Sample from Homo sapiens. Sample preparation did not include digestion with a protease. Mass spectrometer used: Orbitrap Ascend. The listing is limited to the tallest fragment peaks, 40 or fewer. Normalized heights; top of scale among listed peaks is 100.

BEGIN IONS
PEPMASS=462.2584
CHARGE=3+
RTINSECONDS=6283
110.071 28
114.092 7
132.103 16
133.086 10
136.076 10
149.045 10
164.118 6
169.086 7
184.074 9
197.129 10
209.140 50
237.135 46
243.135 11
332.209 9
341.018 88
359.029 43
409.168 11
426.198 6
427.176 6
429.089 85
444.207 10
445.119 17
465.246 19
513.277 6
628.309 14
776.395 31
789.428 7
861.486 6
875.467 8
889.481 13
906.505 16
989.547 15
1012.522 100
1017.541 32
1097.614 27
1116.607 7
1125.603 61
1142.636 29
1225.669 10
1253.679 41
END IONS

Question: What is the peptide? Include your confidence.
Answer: HVIDYIRDLQL, probability 0.99

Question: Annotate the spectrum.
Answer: imm. H 110.071, y1-H2O 114.092, y1 132.103, imm. Y 136.076, a2 209.140, b2 237.135, y2-NH3 243.135, b3-H2O 332.209, b4 465.246, internal-RDLQ 513.277, b5 628.309, b8 1012.522, y8-H2O 1017.541, a9 1097.614, b9 1125.603

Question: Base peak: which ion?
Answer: At m/z 1012.522: b8, corresponding to the first 8 residues (HVIDYIRD), charge 1+.

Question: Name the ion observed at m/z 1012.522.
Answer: Ion: b8. m/z: 1012.522. Corresponds to the first 8 residues (HVIDYIRD), charge 1+.